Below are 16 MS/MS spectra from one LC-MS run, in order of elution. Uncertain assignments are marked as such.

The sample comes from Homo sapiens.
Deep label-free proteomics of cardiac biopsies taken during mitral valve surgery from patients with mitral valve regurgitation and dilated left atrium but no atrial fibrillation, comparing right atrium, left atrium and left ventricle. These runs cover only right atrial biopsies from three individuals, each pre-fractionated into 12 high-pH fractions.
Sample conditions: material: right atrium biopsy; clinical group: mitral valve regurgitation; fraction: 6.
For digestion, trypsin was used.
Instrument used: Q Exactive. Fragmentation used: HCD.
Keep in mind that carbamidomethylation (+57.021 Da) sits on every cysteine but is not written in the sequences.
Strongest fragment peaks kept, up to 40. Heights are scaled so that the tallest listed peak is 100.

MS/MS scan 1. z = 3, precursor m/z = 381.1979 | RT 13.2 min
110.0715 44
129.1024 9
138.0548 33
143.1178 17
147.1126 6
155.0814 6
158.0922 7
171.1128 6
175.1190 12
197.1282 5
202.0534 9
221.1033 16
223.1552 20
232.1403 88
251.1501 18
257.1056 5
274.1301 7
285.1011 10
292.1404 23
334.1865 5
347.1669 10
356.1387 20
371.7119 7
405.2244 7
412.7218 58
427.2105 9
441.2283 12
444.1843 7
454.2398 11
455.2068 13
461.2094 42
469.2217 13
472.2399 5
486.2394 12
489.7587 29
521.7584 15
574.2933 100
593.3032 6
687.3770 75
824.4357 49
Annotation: 574.2933 y5+; 232.1403 y2+; 687.3770 y6+; 412.7218 y7++; 824.4357 y7+; 110.0715 imm(H); 461.2094 y4+; 489.7587 y9-CH4SO++; 356.1387 int. AM[Oxidation]H; 223.1552 int. HI-CO; 251.1501 int. HI; 143.1178 a2+; 521.7584 y9++; 455.2068 b4+; 469.2217 int. AM[Oxidation]HI; 486.2394 y8++; 175.1190 y1+; 454.2398 y8-CH4SO++; 347.1669 y3+; 285.1011 int. M[Oxidation]H; 427.2105 a4+; 158.0922 y1-NH3+; 444.1843 y4-NH3+; 171.1128 b2+; 257.1056 int. M[Oxidation]H-CO
Best match: VAM[Oxidation]HILNN[Deamidated]GR [confident, 99%]

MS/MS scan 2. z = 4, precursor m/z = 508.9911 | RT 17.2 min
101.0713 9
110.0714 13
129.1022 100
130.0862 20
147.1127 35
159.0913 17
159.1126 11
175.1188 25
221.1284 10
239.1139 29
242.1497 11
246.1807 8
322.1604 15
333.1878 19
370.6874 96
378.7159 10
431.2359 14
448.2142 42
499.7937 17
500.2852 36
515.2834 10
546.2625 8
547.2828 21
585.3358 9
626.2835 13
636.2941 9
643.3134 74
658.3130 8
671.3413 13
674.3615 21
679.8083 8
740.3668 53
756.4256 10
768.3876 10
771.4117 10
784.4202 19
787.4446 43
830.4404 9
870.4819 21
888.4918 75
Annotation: 448.2142 y4+; 239.1139 b2+; 175.1188 y1+; 547.2828 y5+; 333.1878 y3+; 110.0714 imm(H); 636.2941 b12++; 101.0713 imm(Q); 679.8083 b13++; 658.3130 y6-NH3+
Best match: THLENN[Deamidated]RFGGSGSQVDSAR [tentative, 45%]; or THLEN[Deamidated]NRFGGSGSQVDSAR [doubtful, 35%]
Same sequence; the site is what is uncertain.

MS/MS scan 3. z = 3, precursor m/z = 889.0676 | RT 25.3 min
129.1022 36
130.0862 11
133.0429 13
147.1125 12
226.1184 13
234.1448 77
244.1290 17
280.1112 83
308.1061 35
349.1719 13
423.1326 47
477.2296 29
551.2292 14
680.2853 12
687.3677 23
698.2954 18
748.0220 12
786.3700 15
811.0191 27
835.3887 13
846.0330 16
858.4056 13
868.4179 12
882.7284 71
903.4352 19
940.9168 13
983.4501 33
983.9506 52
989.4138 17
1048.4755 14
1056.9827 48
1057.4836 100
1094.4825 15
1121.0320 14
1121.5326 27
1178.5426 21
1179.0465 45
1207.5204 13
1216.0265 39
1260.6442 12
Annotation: 1057.4836 y18++ isotope; 280.1112 a2+; 234.1448 y2+; 882.7284 p-NH3+++; 983.9506 y17++ isotope; 1056.9827 y18++; 423.1326 b3+; 1179.0465 y20++ isotope; 129.1022 y1-H2O+; 308.1061 b2+; 983.4501 y17++; 477.2296 y5+; 1121.5326 y19++ isotope; 687.3677 y7+; 1178.5426 y20++; 903.4352 y16++; 698.2954 b5+; 244.1290 int. DK; 1048.4755 y18-NH3++; 551.2292 b4+; 1121.0320 y19++; 349.1719 y3+; 133.0429 a1+; 1260.6442 y11+; 680.2853 b5-H2O+; 147.1125 y1+; 130.0862 y1-NH3+
Best match: CFDKFCANTCVECRKPIGADSK as its M+2 isotope [confident, 99%]

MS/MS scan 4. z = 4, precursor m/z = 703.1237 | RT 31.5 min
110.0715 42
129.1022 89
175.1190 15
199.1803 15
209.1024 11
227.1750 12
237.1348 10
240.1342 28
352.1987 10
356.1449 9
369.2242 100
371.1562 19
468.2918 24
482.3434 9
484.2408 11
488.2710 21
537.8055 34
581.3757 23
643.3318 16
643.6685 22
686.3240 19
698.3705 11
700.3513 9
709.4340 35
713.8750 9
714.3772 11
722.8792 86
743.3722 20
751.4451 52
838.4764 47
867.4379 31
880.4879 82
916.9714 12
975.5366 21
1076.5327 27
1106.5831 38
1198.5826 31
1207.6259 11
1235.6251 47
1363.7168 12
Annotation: 369.2242 y3+; 722.8792 y13++; 880.4879 b8+; 751.4451 b7+; 838.4764 y7+; 1235.6251 b11+; 110.0715 imm(H); 1106.5831 b10+; 709.4340 y6+; 537.8055 y9++; 867.4379 b16++; 468.2918 y4+; 581.3757 y5+; 643.6685 y17+++ isotope; 488.2710 y8++; 975.5366 y8+; 371.1562 int. PASD; 643.3318 y17+++; 175.1190 y1+; 199.1803 a2+; 227.1750 b2+; 1363.7168 b12+; 916.9714 b17++; 698.3705 p-NH3++++; 1207.6259 a11+; 714.3772 y13-H2O++ isotope; 484.2408 int. PEEK; 237.1348 int. VH; 352.1987 y3-NH3+; 356.1449 int. EPE; 713.8750 y13-H2O++; 482.3434 b4+; 700.3513 b19+++
Best match: LLVRGPDEPEEKPASDVHEQLVPPR as its M+2 isotope [confident, 99%]

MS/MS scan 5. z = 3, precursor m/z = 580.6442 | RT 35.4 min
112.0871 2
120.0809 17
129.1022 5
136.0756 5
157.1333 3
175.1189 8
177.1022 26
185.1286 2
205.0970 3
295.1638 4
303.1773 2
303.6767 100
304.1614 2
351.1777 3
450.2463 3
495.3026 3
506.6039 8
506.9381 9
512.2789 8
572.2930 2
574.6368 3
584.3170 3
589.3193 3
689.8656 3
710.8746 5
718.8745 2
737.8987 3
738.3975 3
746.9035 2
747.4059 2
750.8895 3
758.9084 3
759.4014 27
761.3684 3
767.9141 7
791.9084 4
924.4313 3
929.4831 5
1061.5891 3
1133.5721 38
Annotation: 303.6767 y4++; 1133.5721 b10+; 759.4014 y12-NH3++; 177.1022 a2+; 120.0809 imm(F); 512.2789 y12+++; 175.1189 y1+; 767.9141 y12++; 710.8746 y11-NH3++; 136.0756 imm(Y); 295.1638 y4-NH3++; 761.3684 y6-NH3+; 574.6368 p-NH3+++; 205.0970 b2+; 924.4313 y7-NH3+; 758.9084 y12-H2O++; 589.3193 y4-NH3+; 584.3170 y9++; 303.1773 y2+; 718.8745 b12++; 112.0871 imm(R-NH3); 572.2930 b5+
Best match: GFPNRILYGDFRQR as its M+1 isotope [fairly confident, 90%]

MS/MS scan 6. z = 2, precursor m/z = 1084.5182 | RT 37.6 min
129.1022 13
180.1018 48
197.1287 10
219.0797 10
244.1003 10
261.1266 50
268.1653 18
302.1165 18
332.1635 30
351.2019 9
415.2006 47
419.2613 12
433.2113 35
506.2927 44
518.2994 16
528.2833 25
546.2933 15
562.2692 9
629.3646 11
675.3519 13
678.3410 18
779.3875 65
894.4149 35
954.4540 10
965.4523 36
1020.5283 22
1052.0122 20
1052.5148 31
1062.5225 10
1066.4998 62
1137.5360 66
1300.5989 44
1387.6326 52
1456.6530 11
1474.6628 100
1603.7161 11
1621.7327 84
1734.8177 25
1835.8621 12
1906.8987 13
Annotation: 1474.6628 y15+; 1621.7327 y16+; 1137.5360 y12+; 779.3875 y8+; 1066.4998 y11+; 1387.6326 y14+; 261.1266 b2+; 415.2006 b4-H2O+; 1300.5989 y13+; 506.2927 y5+; 965.4523 y10+; 433.2113 b4+; 894.4149 y9+; 1052.5148 p-CH4SO++ isotope; 332.1635 b3+; 528.2833 b5-H2O+; 1734.8177 y17+; 1052.0122 p-CH4SO++; 678.3410 y7+; 268.1653 b3-CH4SO+; 518.2994 a5+; 546.2933 b5+; 675.3519 b6-H2O+; 1906.8987 y19+; 129.1022 y1-H2O+; 419.2613 y4+; 1835.8621 y18+; 629.3646 b6-CH4SO+; 1603.7161 y16-H2O+; 1456.6530 y15-H2O+; 219.0797 int. M[Oxidation]A; 197.1287 b2-CH4SO+
Best match: LM[Oxidation]ATLFSSYATADTGDSGKSK as its M+1 isotope [confident, 99%]

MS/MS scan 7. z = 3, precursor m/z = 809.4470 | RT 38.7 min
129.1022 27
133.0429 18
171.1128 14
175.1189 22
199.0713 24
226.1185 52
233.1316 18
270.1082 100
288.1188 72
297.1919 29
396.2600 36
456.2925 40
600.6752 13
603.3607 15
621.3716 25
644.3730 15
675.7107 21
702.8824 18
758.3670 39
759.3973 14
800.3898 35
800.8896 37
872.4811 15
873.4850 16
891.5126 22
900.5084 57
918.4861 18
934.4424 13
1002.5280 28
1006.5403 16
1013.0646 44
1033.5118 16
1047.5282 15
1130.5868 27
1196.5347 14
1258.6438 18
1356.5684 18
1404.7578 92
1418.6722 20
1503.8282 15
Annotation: 270.1082 b3-H2O+; 1404.7578 y13+; 288.1188 b3+; 900.5084 y17++; 226.1185 int. PQ; 1013.0646 y19++; 456.2925 y4+; 396.2600 int. PAKV; 297.1919 int. PAK; 621.3716 int. PQPAKV; 199.0713 b2-H2O+; 175.1189 y1+; 891.5126 y8+; 702.8824 y13++; 1006.5403 y9+; 1503.8282 y14+; 759.3973 b15-NH3++
Best match: DTAIPQPAKVPTTVDQGHIPLAR as its M+1 isotope [fairly confident, 90%]

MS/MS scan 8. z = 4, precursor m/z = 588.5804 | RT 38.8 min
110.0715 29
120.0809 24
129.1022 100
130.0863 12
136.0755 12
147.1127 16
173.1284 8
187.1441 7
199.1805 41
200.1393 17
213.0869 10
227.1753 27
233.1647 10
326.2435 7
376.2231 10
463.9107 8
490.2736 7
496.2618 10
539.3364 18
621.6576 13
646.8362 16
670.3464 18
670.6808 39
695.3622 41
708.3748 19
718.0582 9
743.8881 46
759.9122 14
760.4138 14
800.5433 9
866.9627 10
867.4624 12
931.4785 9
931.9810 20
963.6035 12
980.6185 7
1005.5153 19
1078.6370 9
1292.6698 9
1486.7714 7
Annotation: 129.1022 y1-H2O+; 743.8881 y13++; 695.3622 y12++; 110.0715 imm(H); 120.0809 imm(F); 200.1393 b2+; 646.8362 y11++; 147.1127 y1+; 130.0863 y1-NH3+; 496.2618 y13+++; 1292.6698 y11+; 463.9107 y12+++; 490.2736 y8++; 1486.7714 y13+
Best match: AKLTVTLHPPPTDSTLRPMFK as its M+1 isotope [fairly confident, 90%]

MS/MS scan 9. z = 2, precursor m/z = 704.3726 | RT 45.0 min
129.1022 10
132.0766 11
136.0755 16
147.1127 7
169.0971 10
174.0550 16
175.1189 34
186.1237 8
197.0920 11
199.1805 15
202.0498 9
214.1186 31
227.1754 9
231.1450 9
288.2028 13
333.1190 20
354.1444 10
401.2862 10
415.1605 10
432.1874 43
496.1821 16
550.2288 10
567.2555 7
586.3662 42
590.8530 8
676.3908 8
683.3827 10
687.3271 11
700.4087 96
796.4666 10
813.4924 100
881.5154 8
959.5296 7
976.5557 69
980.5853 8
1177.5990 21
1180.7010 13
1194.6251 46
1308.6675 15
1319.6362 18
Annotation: 813.4924 y7+; 700.4087 y6+; 976.5557 y8+; 1194.6251 y9+; 432.1874 b3+; 586.3662 y5+; 175.1189 y1+; 214.1186 b2+; 1177.5990 y9-NH3+; 333.1190 int. NW[Dioxidation]; 496.1821 int. NW[Dioxidation]Y; 136.0755 imm(Y); 1308.6675 y10+; 199.1805 int. LI-CO; 288.2028 y2+; 197.0920 b2-NH3+; 401.2862 y3+; 796.4666 y7-NH3+; 415.1605 b3-NH3+; 683.3827 y6-NH3+; 227.1754 int. LI; 186.1237 a2+; 959.5296 y8-NH3+
Best match: VNW[Dioxidation]YLNGQLIR [fairly confident, 90%]

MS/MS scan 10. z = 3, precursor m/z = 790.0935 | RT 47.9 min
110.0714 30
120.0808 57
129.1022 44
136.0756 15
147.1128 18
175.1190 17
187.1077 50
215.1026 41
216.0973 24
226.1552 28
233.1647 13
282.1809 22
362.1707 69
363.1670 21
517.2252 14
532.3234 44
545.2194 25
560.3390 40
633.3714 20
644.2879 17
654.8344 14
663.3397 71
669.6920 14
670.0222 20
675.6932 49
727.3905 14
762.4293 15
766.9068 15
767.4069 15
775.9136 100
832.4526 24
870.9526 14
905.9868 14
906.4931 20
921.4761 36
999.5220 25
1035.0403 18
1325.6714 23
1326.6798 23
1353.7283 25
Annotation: 129.1022 y1-H2O+; 921.4761 y17++; 110.0714 imm(H); 1353.7283 y12+; 999.5220 y19++; 282.1809 b3-H2O+; 147.1128 y1+; 1035.0403 y20++; 136.0756 imm(Y)
Best match: ISVAGVTSSNVGYLAHAIH[Oxidation]QVTK [doubtful, 20%]; or ISVAGVTSSNVGYLAH[Oxidation]AIHQVTK [doubtful, 15%]
Same sequence; the site is what is uncertain.

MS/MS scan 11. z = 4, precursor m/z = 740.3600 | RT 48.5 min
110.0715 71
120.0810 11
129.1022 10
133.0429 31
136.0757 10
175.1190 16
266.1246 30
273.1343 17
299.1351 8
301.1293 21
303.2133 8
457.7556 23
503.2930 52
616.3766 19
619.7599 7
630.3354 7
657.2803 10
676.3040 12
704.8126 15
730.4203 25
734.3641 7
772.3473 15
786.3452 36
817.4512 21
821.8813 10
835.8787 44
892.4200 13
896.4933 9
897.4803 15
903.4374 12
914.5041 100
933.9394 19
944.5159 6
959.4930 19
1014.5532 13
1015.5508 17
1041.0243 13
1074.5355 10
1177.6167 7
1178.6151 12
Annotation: 914.5041 y9+; 110.0715 imm(H); 503.2930 y5+; 835.8787 b14++; 786.3452 b13++; 133.0429 imm(C(cam)); 266.1246 b3+; 730.4203 y7+; 457.7556 y9++; 817.4512 y8+; 616.3766 y6+; 933.9394 b16-H2O++; 175.1190 y1+; 704.8126 b12++; 897.4803 y9-NH3+; 892.4200 b15++; 676.3040 b11++; 120.0810 imm(F); 136.0757 imm(Y); 657.2803 b6+; 1074.5355 y10+; 896.4933 y9-H2O+; 299.1351 int. PSN; 619.7599 b10++
Best match: AGHPFM[Oxidation]W[Oxidation]NQHLGYVLTCPSNLGTGLR [leaning, 65%]

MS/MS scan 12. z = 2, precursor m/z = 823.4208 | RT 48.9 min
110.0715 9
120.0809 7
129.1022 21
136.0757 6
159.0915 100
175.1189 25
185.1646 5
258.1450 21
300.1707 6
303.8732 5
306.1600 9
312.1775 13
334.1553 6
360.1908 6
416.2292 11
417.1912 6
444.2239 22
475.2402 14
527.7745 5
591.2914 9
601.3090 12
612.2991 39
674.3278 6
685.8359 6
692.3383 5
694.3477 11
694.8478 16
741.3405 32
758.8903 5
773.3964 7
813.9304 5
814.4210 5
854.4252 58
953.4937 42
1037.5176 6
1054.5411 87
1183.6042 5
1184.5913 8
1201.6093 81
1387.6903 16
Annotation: 159.0915 imm(W); 1054.5411 y8+; 1201.6093 y9+; 854.4252 y6+; 953.4937 y7+; 612.2991 y4+; 741.3405 y5+; 175.1189 y1+; 444.2239 b4+; 258.1450 b3+; 1387.6903 y10+; 694.8478 y10++ isotope; 475.2402 y3+; 312.1775 y2+; 601.3090 y9++; 416.2292 a4+; 694.3477 y10++; 591.2914 b5+; 306.1600 int. WF-CO; 110.0715 imm(H); 1184.5913 y9-NH3+; 120.0809 imm(F); 773.3964 b7-H2O+; 1037.5176 y8-NH3+; 685.8359 y10-NH3++; 136.0757 imm(Y); 300.1707 int. LW; 334.1553 int. WF; 674.3278 b6-H2O+; 1183.6042 y9-H2O+; 527.7745 y8++; 692.3383 b6+
Best match: SGLWFTVLEHYHR as its M+1 isotope [confident, 99%]

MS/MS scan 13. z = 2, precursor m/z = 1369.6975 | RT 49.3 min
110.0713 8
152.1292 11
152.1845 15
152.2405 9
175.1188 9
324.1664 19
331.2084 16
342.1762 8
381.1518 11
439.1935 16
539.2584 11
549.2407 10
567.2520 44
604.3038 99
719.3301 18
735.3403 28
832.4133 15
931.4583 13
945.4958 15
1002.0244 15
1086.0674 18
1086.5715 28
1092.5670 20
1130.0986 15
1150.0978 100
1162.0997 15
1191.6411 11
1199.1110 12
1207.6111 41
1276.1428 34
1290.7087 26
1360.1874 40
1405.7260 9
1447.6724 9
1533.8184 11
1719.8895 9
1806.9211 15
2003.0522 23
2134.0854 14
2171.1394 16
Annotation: 1150.0978 y23++; 604.3038 y6+; 567.2520 b6+; 1207.6111 y24++; 1360.1874 p-H2O++; 1276.1428 y25++; 1086.5715 y21++ isotope; 735.3403 b8+; 1290.7087 y12+; 2003.0522 y19+; 1092.5670 y10+; 324.1664 b3+; 1086.0674 y21++; 719.3301 y7+; 439.1935 b4+; 331.2084 y3+; 2171.1394 y21+; 1806.9211 y17+; 945.4958 y9+; 1002.0244 y19++; 832.4133 y8+; 2134.0854 b21+; 931.4583 b10+; 1533.8184 y14+; 381.1518 int. HN[Deamidated]GA; 539.2584 a6+; 1191.6411 y11+; 549.2407 b6-H2O+; 175.1188 y1+; 1447.6724 b15+; 1405.7260 y13+; 1719.8895 y16+; 110.0713 imm(H)
Best match: SVHN[Deamidated]GAPAPVSGEKDVVFLLDGSEGVR as its M+1 isotope [fairly confident, 90%]

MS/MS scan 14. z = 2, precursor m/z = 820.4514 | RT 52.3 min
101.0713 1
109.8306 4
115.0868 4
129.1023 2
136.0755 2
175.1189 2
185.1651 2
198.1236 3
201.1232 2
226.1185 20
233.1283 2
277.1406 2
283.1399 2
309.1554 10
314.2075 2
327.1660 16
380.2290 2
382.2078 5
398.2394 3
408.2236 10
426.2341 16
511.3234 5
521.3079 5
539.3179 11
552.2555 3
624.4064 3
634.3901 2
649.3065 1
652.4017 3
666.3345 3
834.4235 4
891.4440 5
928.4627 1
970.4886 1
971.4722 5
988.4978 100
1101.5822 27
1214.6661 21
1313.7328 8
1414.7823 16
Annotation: 988.4978 y9+; 1101.5822 y10+; 1214.6661 y11+; 226.1185 b2+; 327.1660 b3+; 1414.7823 y13+; 426.2341 b4+; 539.3179 b5+; 408.2236 b4-H2O+; 309.1554 b3-H2O+; 1313.7328 y12+; 521.3079 b5-H2O+; 891.4440 y8+; 511.3234 a5+; 971.4722 y9-NH3+; 834.4235 y7+; 398.2394 a4+; 198.1236 a2+; 552.2555 y4-NH3+; 624.4064 a6+; 652.4017 b6+; 666.3345 y5+; 634.3901 b6-H2O+; 314.2075 int. TVI; 175.1189 y1+; 201.1232 int. TV; 649.3065 y5-NH3+; 101.0713 imm(Q)
Best match: PQTVILPGPAPW[Trp->Kynurenin]GFR [fairly confident, 85%]

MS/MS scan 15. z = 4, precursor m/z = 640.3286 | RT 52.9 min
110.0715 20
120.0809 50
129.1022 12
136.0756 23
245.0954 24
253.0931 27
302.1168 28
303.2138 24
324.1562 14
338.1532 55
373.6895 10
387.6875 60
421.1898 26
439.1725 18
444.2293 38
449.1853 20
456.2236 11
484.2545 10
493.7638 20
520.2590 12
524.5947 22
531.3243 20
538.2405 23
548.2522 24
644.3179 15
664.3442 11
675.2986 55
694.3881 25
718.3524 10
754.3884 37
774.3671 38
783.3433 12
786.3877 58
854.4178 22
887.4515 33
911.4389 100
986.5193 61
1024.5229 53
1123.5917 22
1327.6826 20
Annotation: 911.4389 y7+; 986.5193 b8+; 387.6875 b6++; 786.3877 y13++; 675.2986 b5+; 338.1532 b5++; 1024.5229 y8+; 120.0809 imm(F); 774.3671 b6+; 444.2293 b7++; 754.3884 y13-CH4SO++; 887.4515 b7+; 302.1168 int. PM[Oxidation]G; 253.0931 b2+; 694.3881 y5+; 245.0954 int. PM[Oxidation]; 303.2138 y2+; 548.2522 int. PM[Oxidation]GFV; 136.0756 imm(Y); 538.2405 b4+; 1123.5917 y9+; 524.5947 y13+++; 854.4178 y6+; 449.1853 int. PM[Oxidation]GF; 1327.6826 y11+; 110.0715 imm(H); 493.7638 b8++; 531.3243 y4+; 439.1725 b3+; 644.3179 b11++; 129.1022 y1-H2O+; 456.2236 y7++; 664.3442 y11++
Best match: DHWVHVLVPM[Oxidation]GFVIGCYLDRK as its M+1 isotope [fairly confident, 90%]; or DHWVHVLVP[Oxidation]MGFVIGCYLDRK as its M+1 isotope [doubtful, 5%]
Same sequence; the site is what is uncertain.

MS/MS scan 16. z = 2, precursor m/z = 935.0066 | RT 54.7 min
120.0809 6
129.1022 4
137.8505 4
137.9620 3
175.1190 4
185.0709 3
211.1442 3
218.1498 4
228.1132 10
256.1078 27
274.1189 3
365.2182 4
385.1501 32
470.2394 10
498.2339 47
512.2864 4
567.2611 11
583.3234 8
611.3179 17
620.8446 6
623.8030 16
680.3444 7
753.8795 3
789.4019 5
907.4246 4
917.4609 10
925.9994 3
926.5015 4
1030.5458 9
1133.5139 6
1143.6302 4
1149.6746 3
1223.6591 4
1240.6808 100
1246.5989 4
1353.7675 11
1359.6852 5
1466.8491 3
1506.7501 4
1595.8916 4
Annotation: 1240.6808 y10+; 498.2339 b4-H2O+; 385.1501 b3-H2O+; 256.1078 b2-H2O+; 611.3179 b5-H2O+; 1353.7675 y11+; 917.4609 y7+; 1030.5458 y8+; 620.8446 y10++; 789.4019 y6+; 175.1190 y1+; 1595.8916 y13+; 926.5015 p-H2O++ isotope; 1143.6302 y9+; 1223.6591 y10-NH3+; 925.9994 p-H2O++; 1466.8491 y12+; 211.1442 int. LP; 274.1189 b2+
Best match: W[Oxidation]AELLPLLQQCQVVR [leaning, 75%]